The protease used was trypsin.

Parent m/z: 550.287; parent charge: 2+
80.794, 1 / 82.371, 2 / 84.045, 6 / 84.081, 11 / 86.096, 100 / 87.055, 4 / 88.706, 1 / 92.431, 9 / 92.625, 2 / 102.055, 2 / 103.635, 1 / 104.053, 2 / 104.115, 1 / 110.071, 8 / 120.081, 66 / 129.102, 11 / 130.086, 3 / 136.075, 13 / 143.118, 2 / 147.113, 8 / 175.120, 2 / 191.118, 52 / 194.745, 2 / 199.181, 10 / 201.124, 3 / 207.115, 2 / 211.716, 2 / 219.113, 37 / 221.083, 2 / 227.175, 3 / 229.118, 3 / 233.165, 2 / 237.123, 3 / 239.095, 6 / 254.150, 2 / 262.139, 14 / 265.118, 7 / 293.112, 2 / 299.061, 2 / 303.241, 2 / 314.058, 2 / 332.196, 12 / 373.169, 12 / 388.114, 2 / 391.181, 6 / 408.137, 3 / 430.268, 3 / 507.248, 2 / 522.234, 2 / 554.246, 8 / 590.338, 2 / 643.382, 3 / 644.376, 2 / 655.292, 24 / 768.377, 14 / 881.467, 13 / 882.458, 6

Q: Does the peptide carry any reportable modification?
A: No modification to report.

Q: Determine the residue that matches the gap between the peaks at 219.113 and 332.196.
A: Difference 113.083, in line with leucine or isoleucine (L/I) (residue mass 113.084).

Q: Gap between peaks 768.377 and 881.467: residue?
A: Observed difference: 113.090. Matching residue: leucine or isoleucine (L/I). Residue mass: 113.084.

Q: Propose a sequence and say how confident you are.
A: AFLITYEDK
Match probability: 0.99

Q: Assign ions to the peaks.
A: 147.113 [y1 +K]; 262.139 [y2 +D]; 391.181 [y3 +E]; 554.246 [y4 +Y]; 655.292 [y5 +T]; 768.377 [y6 +I]; 881.467 [y7 +L]; 219.113 [b2 +AF]; 332.196 [b3 +L]; 129.102 [y1-H2O]; 130.086 [y1-NH3]; 373.169 [y3-H2O]; 191.118 [a2]; 199.181 [internal LI-CO]; 227.175 [internal LI]; 237.123 [internal TY-CO]; 265.118 [internal TY]; 293.112 [internal YE]; 408.137 [internal YED]; 507.248 [internal ITYE]; 84.045 [imm E-H2O]; 84.081 [imm K-NH3]; 86.096 [imm L/I]; 102.055 [imm E]; 120.081 [imm F]; 136.075 [imm Y]

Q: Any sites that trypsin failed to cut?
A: No.

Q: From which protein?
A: Peptidase (B0X56_07800, A0ABD6QVC2, Helicobacter pylori), residues 196 to 204 (other genes whose proteins hold it: 38).

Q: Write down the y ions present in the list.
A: y1, y2, y3, y4, y5, y6 and y7.

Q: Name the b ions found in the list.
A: b2 and b3.